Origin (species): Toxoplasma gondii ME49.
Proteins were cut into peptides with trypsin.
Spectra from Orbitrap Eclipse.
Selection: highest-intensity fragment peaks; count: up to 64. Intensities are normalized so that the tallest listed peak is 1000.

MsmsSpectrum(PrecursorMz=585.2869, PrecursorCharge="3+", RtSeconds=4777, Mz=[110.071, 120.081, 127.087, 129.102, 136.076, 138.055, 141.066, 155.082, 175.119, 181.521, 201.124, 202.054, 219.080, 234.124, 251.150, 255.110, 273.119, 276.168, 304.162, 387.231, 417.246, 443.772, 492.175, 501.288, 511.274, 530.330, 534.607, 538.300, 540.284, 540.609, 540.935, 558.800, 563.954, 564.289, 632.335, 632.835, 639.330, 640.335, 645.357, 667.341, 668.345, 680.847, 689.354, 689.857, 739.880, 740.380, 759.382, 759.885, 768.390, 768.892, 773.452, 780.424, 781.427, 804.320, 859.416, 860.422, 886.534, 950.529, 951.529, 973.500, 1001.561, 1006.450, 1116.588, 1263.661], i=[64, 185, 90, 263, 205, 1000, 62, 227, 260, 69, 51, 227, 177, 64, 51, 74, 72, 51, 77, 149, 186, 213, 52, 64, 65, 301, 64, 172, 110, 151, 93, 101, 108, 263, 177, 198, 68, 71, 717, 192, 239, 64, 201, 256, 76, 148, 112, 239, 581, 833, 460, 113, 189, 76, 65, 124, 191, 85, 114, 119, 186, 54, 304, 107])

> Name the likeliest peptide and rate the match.
AM[+15.9949]GTNFDDIKDILER - 99%

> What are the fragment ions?
768.89 = y13^2+i | 645.36 = y5 | 768.39 = y13^2 | 773.45 = y6 | 1116.59 = y9 | 530.33 = y4 | 175.12 = y1 | 689.86 = y11^2+i | 155.08 = b2-CH4SO | 443.77 = y7^2 | 689.35 = y11^2 | 632.84 = y10^2+i | 886.53 = y7 | 417.25 = y3 | 1001.56 = y8 | 120.08 = imm. F | 632.34 = y10^2 | 219.08 = b2 | 387.23 = y6^2 | 759.38 = y13-H2O^2 | 563.95 = p-CH4SO^3 | 1263.66 = y10 | 558.80 = y9^2 | 304.16 = y2 | 739.88 = y12^2 | 804.32 = b8-CH4SO | 255.11 = int(GTN-H2O) | 273.12 = int(GTN) | 501.29 = y8^2 | 680.85 = y11-NH3^2 | 492.18 = int(NFDD)
Apparently also in the isolation window: HLLM[+15.9949]QYGLIEYVTR (3+), giving 251.15 = b2 | 276.17 = y2 | 511.27 = b4 | 538.30 = y4 | 639.33 = b5 | 667.34 = y5 | 780.42 = y6 | 859.42 = b7 | 950.53 = y8